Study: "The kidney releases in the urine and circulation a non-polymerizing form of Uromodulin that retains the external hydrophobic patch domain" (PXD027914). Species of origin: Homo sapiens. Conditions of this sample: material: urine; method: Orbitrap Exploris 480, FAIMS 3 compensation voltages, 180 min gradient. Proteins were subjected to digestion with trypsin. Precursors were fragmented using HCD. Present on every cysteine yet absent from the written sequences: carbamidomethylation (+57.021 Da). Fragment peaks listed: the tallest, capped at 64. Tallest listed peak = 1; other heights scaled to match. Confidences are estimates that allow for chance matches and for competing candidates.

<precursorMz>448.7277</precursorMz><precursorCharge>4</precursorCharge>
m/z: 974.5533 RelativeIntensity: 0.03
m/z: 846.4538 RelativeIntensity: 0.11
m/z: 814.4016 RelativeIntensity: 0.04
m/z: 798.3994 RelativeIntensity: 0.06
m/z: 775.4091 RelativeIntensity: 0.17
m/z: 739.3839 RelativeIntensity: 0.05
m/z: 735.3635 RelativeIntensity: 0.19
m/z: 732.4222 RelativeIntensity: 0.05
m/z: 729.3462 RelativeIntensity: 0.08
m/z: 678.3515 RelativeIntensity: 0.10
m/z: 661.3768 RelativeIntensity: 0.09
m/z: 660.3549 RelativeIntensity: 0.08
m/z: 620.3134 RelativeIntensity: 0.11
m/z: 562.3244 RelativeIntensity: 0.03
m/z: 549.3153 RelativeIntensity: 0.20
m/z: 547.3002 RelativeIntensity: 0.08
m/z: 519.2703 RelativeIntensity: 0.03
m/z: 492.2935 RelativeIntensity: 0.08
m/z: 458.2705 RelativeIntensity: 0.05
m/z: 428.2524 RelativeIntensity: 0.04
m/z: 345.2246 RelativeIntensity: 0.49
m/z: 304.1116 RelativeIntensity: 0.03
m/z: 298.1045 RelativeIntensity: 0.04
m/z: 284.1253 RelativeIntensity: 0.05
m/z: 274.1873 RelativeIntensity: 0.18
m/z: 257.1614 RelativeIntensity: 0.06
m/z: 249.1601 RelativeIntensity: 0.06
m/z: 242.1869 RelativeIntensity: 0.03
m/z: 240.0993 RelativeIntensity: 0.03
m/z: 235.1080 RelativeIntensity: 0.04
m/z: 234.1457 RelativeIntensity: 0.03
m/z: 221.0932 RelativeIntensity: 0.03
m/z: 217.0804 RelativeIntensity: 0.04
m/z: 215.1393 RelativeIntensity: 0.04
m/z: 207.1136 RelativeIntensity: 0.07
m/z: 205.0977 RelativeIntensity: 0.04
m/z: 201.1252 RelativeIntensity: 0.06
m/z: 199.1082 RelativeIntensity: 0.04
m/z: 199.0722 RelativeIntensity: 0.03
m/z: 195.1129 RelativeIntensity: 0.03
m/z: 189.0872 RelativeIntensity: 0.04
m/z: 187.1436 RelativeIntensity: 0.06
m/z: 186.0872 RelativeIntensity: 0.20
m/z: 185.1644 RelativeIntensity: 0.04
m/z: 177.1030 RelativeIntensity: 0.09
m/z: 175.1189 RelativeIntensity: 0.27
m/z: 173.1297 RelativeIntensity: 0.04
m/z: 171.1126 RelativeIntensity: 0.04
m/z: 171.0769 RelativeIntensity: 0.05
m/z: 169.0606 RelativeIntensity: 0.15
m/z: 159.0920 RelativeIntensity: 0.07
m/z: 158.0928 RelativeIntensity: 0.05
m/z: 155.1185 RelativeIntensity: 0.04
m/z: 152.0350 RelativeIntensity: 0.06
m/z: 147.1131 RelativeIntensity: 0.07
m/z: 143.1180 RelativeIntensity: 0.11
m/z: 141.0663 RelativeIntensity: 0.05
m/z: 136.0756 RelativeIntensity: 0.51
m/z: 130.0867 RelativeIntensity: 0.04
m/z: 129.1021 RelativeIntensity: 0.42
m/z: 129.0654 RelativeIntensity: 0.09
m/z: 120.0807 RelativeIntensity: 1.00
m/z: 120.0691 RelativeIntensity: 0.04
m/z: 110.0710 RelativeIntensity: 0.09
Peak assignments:
mz,ion
175.1189,y1
274.1873,y2
345.2246,y3
492.2935,y4
549.3153,y5
678.3515,y6
775.4091,y7
846.4538,y8
739.3839,y14^2
186.0872,b2
257.1614,y2-NH3
169.0606,b2-NH3
298.1045,b3-NH3
158.0928,a2
143.1180,int(AV-CO)
171.0769,int(ST-H2O)
171.1126,int(AV)
177.1030,int(GF-CO)
189.0872,int(ST)
199.0722,int(ES-H2O)
205.0977,int(GF)
217.0804,int(ES)
242.1869,int(IK)
284.1253,int(PEG)
304.1116,int(ESS)
428.2524,int(DIKA)
120.0807,imm F
Top hit: GQESSTDIKAPEGFAVR
P(correct): 0.99
Elemental formula: C76H122N22O28; Calculated monoisotopic mass: 1790.8799 Da; Protein match: Complement C1r subcomponent-like protein (C1RL, Q9NZP8); Species: Homo sapiens; Stretches of unproven order: G1-Q2, S4-K9